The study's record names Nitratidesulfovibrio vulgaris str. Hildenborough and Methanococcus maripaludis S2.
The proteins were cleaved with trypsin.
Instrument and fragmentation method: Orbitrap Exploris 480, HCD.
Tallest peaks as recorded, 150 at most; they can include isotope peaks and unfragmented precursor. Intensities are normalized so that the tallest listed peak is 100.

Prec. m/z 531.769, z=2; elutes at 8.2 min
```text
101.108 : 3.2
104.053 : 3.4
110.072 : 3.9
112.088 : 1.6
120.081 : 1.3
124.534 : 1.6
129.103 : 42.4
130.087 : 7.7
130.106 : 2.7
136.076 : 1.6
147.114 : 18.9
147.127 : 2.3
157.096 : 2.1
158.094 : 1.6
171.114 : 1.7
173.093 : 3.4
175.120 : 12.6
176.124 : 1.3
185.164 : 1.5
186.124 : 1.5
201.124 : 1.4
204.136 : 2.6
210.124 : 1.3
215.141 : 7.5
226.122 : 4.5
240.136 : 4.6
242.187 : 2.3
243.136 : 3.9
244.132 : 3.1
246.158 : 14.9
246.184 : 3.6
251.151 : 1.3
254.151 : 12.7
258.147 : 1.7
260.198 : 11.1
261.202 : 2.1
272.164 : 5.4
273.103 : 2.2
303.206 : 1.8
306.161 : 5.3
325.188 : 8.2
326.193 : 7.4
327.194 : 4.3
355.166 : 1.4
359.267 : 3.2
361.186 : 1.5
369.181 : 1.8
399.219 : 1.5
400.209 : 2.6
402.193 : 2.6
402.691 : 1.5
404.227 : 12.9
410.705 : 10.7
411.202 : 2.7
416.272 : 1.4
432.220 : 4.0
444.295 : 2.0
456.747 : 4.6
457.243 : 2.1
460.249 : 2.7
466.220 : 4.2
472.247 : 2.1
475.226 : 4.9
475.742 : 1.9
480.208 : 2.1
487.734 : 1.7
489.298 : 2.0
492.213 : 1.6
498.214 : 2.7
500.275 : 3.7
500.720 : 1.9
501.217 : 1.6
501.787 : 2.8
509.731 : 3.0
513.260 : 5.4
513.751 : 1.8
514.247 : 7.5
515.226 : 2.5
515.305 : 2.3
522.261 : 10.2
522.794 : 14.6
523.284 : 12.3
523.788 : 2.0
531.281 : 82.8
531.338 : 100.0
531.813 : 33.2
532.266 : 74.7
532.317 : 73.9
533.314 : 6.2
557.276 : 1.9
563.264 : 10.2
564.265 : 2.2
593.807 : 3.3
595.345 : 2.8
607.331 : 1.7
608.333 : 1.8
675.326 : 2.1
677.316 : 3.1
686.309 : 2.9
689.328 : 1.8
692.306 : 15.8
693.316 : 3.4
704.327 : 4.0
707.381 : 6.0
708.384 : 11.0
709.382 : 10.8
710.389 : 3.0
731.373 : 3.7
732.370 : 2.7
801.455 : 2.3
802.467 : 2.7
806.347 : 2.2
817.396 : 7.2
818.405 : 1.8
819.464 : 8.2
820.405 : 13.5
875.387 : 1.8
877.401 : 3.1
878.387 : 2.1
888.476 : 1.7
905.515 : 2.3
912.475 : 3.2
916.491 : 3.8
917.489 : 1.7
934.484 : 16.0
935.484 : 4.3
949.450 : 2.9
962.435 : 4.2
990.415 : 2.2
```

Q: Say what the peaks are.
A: 101.108 Imm-K, 104.053 Imm-M, 112.088 Imm-R-NH3, 158.094 y1-NH3, 175.120 y1, 176.124 y1 M+1, 215.141 a2, 243.136 b2, 246.158 y2, 361.186 y3, 402.193 y7-NH3^2, 402.691 y7-NH3^2 M+1, 410.705 y7^2, 411.202 y7^2 M+1, 432.220 y4, 466.220 y8-H2O^2, 475.226 y8^2, 500.275 b4, 563.264 y5, 564.265 y5 M+1, 692.306 y6, 693.316 y6 M+1, 820.405 y7, 949.450 y8

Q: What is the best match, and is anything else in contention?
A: LEKEMADAR (99%)

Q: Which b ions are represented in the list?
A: b2 and b4.

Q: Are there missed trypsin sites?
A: 1 missed, following K3.

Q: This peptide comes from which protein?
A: Phosphomethylpyrimidine synthase (thiC, P61428, Methanococcus maripaludis), residues 367 to 375.

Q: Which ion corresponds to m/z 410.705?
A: The annotation at m/z 410.705 is y7^2, which stands for the last 7 residues (KEMADAR), charge 2+.